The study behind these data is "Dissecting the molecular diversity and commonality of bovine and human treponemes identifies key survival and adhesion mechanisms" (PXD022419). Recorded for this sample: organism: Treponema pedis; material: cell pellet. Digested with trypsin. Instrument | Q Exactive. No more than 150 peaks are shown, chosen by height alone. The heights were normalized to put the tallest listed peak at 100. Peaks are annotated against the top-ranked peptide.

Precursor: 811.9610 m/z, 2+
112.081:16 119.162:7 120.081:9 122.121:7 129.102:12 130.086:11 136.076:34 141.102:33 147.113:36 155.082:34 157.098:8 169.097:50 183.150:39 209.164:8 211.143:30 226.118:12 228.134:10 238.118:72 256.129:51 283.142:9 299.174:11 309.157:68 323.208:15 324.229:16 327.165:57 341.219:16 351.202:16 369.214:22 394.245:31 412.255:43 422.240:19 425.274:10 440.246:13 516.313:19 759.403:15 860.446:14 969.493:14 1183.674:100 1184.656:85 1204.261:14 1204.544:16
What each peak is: 147.113 y1, 516.313 y6, 759.403 y8, 860.446 y9, 1183.674 y12, 169.097 b2, 226.118 b3, 327.165 b4, 440.246 b5, 129.102 y1-H2O, 130.086 y1-NH3, 309.157 b4-H2O, 422.240 b5-H2O, 141.102 a2, 412.255 a5, 155.082 internal PG, 183.150 internal IP-CO, 211.143 internal IP, 238.118 internal PGT-H2O, 256.129 internal PGT, 324.229 internal IPI, 369.214 internal PGTI, 425.274 internal TIPI
Suggested sequence: APGTIPIITNEGAAAVK - confident, 99%
Chemical formula: C72H123N19O23; Monoisotopic mass: 1621.9039 Da; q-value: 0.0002; Protein match: Lipoprotein (TPE_2465, S6A946); Position in protein: 82-98; Precursor neutral mass: 1621.907 Da; Order not shown by the fragments: A1-P2, P6-I8, N10-E11, G12-V16